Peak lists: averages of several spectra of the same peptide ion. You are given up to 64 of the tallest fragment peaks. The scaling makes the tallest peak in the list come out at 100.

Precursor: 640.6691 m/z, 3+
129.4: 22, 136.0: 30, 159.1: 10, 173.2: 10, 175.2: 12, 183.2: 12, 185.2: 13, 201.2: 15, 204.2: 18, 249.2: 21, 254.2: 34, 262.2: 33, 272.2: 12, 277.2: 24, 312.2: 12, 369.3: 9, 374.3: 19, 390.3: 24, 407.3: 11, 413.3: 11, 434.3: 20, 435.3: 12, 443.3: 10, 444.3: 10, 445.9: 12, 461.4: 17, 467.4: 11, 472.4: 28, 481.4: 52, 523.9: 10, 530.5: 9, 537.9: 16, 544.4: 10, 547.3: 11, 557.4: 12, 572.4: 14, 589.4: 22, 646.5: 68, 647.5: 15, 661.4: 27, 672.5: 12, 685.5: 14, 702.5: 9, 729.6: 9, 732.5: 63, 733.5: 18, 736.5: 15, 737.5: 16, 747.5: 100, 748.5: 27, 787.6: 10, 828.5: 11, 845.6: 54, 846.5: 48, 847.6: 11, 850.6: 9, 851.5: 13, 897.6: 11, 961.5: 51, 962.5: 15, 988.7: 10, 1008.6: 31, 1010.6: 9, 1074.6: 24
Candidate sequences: {"M[+15.9949]ELKPGMSALVTGGASGIGK": "confident"}
Elemental formula: C81H142N22O27S2; Backbone bonds with an ion: 12 of 19; Stretches of unproven order: M1-E2, K4-G6, M7-S8, G14-A15, G17-I18, G19-K20
Fragment ions:
- 204.2: y2
- 249.2: a2
- 277.2: b2
- 374.3: y4
- 390.3: b3
- 443.3: y5-H2O
- 445.9: b8++
- 461.4: y5
- 481.4: b9++
- 537.9: b10++
- 572.4: y7-NH3
- 589.4: y7
- 646.5: y8
- 647.5: y8 isotope
- 672.5: b6
- 747.5: y9
- 748.5: y9 isotope
- 961.5: b9
- 962.5: b9 isotope
- 1074.6: b10

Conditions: The sample was obtained from Zea mays. Acquired with HCD fragmentation. The fragment scans are low resolution (about ±0.5 m/z).